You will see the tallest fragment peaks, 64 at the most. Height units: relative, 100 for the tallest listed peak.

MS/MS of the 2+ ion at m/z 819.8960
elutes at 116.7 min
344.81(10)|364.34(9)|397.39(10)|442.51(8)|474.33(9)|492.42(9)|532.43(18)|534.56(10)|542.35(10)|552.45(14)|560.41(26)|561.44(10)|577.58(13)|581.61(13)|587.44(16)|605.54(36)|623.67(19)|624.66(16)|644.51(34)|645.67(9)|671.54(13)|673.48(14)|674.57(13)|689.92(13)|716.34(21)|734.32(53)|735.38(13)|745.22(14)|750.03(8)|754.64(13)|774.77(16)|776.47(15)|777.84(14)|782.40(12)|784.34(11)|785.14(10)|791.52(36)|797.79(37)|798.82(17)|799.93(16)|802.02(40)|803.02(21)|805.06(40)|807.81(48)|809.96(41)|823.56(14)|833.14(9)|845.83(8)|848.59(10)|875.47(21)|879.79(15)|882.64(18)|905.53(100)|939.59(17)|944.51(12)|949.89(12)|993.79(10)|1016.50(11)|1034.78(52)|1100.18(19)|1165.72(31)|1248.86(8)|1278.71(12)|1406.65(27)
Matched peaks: 791.52 [y6], 905.53 [y7], 1034.78 [y8], 1248.86 [y10], 492.42 [b4], 734.32 [b6], 848.59 [b7], 1165.72 [b9], 1278.71 [b10], 1406.65 [b11], 577.58 [a5], 474.33 [b4-H2O or y4], 587.44 [b5-H2O or y5-H2O], 605.54 [y5 or b5], 735.38 [b6 isotope]
Call: DFQTLENWMLQTL
Reliability: secure, 99%
Modifications: none
Formula: C74H111N17O23S
Monoisotopic mass: 1637.7759 Da
Mass error: +0.9 ppm
Explained intensity: 34%
Bond coverage: 8 of 12
Protein match: Thioredoxin domain-containing protein 5 (TXNDC5, Q8NBS9)
Organism: Homo sapiens
Measured neutral mass: 1637.777 Da
Specificity: one end was not made by the enzyme
Residues the ladder does not order: D1-Q3, W8-M9, T12-L13

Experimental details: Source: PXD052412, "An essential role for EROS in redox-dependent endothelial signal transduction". The sample is from Homo sapiens. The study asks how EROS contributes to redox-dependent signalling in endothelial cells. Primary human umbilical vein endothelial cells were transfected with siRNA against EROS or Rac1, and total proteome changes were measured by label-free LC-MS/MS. Conditions of this sample: strain: HUVEC; material: cells. Digestion protease: trypsin. Data were collected with CID fragmentation on LTQ Orbitrap Elite. Expect fragment mass errors of up to 0.5 m/z.